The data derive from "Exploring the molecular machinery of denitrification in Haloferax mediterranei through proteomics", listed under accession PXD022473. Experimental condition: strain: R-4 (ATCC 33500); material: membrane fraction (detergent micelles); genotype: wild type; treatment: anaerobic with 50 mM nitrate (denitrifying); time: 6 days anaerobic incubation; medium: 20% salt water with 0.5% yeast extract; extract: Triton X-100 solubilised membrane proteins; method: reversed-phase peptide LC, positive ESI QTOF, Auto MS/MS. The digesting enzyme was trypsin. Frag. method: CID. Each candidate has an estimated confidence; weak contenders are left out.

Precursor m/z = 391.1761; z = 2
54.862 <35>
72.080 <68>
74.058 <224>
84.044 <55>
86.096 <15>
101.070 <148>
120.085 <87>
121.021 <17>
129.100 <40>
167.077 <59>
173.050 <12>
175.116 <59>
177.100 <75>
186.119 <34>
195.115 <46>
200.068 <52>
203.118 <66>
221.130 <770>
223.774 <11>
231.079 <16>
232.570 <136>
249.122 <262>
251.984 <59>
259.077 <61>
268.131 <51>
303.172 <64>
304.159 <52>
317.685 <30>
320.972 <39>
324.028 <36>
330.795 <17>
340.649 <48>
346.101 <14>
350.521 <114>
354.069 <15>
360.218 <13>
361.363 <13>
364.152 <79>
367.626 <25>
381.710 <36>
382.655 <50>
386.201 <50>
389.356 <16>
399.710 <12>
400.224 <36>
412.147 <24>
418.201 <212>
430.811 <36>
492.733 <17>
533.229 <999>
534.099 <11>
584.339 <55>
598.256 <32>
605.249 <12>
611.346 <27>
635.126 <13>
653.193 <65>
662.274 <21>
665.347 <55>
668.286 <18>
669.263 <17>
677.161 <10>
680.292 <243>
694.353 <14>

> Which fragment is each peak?
- 74.058: a1
- 175.116: y1
- 221.130: a2
- 249.122: b2
- 303.172: y3
- 340.649: y6(2+)
- 364.152: b3
- 382.655: prec-NH3(2+)
- 418.201: y4
- 533.229: y5
- 662.274: y6-H2O
- 680.292: y6

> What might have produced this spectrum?
TFDDGAR, good, 95%

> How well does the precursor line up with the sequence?
Compared with the calculated m/z (391.1774), the error amounts to -3.3 ppm.